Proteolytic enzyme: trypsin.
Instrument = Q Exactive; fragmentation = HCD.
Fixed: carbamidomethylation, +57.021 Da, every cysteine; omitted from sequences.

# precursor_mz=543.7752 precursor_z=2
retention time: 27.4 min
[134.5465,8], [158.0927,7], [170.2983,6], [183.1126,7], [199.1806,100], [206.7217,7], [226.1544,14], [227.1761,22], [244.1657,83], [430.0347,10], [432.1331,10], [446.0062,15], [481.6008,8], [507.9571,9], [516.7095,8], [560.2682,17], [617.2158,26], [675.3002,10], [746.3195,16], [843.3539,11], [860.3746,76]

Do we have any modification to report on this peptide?
No, there is none to report.

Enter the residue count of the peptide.
10 amino acid residues.

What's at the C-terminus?
K, that is, lysine.

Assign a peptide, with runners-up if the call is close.
IINADSNDPK (0.99)

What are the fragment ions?
244.1657 = y2; 560.2682 = y5; 675.3002 = y6; 860.3746 = y8; 227.1761 = b2; 226.1544 = y2-H2O; 843.3539 = y8-NH3; 199.1806 = a2; 432.1331 = int DSND

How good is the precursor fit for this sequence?
Using the theoretical m/z of 543.7749, one obtains an error of +0.5 ppm.

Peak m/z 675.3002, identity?
m/z 675.3002 is identified as y6, representing the last 6 residues (DSNDPK), charge 1+.

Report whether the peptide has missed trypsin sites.
No.